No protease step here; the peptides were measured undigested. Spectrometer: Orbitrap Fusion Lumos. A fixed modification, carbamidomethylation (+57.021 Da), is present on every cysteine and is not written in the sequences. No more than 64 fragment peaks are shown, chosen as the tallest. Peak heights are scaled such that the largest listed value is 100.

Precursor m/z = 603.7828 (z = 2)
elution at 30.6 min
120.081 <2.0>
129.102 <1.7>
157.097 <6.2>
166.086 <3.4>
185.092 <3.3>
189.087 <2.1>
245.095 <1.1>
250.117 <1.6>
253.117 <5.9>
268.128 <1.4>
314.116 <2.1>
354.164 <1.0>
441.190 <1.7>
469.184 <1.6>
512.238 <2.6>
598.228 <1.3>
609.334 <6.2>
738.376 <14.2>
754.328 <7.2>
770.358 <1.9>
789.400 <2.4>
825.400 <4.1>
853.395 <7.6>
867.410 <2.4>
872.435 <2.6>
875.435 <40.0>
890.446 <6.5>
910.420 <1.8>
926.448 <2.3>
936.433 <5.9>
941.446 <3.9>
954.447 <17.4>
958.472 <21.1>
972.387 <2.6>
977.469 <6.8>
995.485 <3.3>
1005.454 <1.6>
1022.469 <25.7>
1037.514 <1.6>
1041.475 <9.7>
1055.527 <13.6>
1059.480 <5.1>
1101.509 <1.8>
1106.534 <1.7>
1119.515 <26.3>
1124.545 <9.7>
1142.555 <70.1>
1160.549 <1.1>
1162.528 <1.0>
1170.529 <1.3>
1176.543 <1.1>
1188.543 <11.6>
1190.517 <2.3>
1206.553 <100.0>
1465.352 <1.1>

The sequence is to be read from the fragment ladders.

The neutral mass calculated from the precursor m/z 603.7828 and charge 2+ is 1205.551 Da.

Here is the y series, read from the C-terminus and starting from water plus a proton (19.018):
y1 166.086: +147.068 = F
y2 253.117: +87.031 = S
y3 354.164: +101.047 = T
y5 609.334: +255.170 = a gap consistent with R + V
y6 738.376: +129.042 = E
y7 875.435: +137.059 = H
y8 1022.469: +147.034 = M(+15.99)
y9 1119.515: +97.046 = P
MH+ exceeds the last y ion by 87.04, corresponding to S

With a proton (1.007) as the starting point, the b ladder from the N-terminus reads:
b2 185.092: +184.085 = a gap consistent with P + S
b4 469.184: +284.092 = a gap consistent with H + M(+15.99)
b5 598.228: +129.044 = E
b6 754.328: +156.100 = R
b7 853.395: +99.067 = V
b8 954.447: +101.052 = T
b9 1041.475: +87.028 = S
End of the b ladder to MH+ - H2O: 147.07 = F

So the match is SPM(ox)HERVTSF, and its mass works out to 1205.550 Da.

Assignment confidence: firm, 99%
Interpreted peaks: 120.081 Imm-F, 157.097 a2, 166.086 y1, 185.092 b2, 253.117 y2, 268.128 b3-CH4SO, 314.116 b3-H2O, 354.164 y3, 441.190 a4, 469.184 b4, 512.238 b9-H2O++, 598.228 b5, 609.334 y5, 738.376 y6, 754.328 b6, 789.400 b7-CH4SO, 825.400 a7, 853.395 b7, 875.435 y7, 890.446 b8-CH4SO, 926.448 a8, 936.433 b8-H2O, 954.447 b8, 958.472 y8-CH4SO, 1022.469 y8, 1041.475 b9, 1055.527 y9-CH4SO, 1101.509 y9-H2O, 1119.515 y9, 1206.553 prec